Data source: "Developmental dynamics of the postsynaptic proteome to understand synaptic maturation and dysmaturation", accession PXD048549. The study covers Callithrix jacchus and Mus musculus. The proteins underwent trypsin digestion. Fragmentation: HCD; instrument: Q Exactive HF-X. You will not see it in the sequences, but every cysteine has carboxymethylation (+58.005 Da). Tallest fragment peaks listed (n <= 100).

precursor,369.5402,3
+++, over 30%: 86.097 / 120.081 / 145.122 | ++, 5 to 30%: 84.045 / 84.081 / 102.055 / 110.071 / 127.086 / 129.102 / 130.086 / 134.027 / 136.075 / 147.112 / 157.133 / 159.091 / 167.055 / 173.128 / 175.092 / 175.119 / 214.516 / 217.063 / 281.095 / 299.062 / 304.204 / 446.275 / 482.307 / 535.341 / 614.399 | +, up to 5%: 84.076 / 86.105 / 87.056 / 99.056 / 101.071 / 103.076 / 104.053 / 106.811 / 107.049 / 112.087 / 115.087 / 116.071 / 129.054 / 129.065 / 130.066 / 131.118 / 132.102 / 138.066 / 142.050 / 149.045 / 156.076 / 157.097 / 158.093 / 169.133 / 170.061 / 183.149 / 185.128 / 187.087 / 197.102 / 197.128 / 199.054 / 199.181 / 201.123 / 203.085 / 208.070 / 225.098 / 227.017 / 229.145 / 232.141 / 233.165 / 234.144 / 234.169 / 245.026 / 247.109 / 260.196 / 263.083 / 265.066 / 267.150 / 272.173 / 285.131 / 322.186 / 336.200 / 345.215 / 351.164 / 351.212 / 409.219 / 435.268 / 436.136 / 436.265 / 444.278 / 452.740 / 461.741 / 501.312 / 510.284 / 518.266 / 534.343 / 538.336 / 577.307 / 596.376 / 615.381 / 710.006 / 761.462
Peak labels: 84.08 = immonium K-NH3, 86.10 = immonium L/I, 112.09 = immonium R-NH3, 116.07 = y2-NH3²⁺, 120.08 = immonium F, 129.10 = y1-H2O, 130.09 = y1-NH3, 147.11 = y1, 157.13 = a2, 185.13 = b2, 345.22 = y3, 452.74 = y7-H2O²⁺, 461.74 = y7²⁺, 501.31 = y4, 596.38 = y5-H2O, 614.40 = y5, 761.46 = y6
Peptide call: AICFLRPTK
Reliability: secure, 99%
Other candidates: none in contention
Formula: C50H83N13O13S
Theoretical neutral mass: 1105.5954 Da
Matched intensity: 43%
Backbone bonds with an ion: 6 of 8
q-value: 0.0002
Precursor neutral mass: 1105.599 Da
Order not shown by the fragments: A1-I2, P7-T8